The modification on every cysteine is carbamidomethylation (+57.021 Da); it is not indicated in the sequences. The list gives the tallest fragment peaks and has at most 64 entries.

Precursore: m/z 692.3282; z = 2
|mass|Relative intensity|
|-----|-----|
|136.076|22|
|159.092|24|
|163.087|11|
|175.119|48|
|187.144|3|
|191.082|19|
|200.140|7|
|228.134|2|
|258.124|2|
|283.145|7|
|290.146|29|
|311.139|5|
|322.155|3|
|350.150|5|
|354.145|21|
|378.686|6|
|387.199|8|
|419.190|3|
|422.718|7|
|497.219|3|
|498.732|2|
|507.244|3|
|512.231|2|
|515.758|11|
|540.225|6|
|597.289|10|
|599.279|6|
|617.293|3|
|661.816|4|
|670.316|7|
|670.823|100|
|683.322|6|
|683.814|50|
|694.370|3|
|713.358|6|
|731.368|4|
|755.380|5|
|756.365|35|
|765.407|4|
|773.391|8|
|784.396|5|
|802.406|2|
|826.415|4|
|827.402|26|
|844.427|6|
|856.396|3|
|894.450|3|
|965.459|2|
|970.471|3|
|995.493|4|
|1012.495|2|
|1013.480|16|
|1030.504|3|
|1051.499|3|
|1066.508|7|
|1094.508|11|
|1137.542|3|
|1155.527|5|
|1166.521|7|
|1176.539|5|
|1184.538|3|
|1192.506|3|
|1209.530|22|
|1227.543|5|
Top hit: [+43.0058]-FYWAPTREDR
Match confidence: probable
Modifications: carbamylation on the N-terminus
Elemental formula: C63H86N18O18
Calculated monoisotopic mass: 1382.6367 Da
Backbone bonds with an ion: 7 of 9
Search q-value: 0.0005
Peak labels:
136.076: immonium Y
159.092: immonium W
163.087: a1
175.119: y1
191.082: b1
258.124: WA internal
290.146: y2
322.155: YW-CO internal
350.150: YW internal
354.145: b2
378.686: y6-NH3^2
387.199: y6^2
419.190: y3
422.718: y7^2
507.244: y8-NH3^2
512.231: a3
515.758: y8^2
540.225: b3
597.289: y9^2
599.279: PTRED internal
683.322: prec-H2O^2
683.814: prec-NH3^2
755.380: y6-H2O
756.365: y6-NH3
773.391: y6
826.415: y7-H2O
827.402: y7-NH3
844.427: y7
965.459: b7
1012.495: y8-H2O
1013.480: y8-NH3
1030.504: y8
1066.508: a8
1094.508: b8
1176.539: y9-NH3
1192.506: b9-NH3
1209.530: b9

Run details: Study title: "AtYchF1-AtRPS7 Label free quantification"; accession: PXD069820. Source species: Arabidopsis thaliana. Peptides were generated by digestion with trypsin. These are HCD spectra acquired on Orbitrap Fusion Lumos.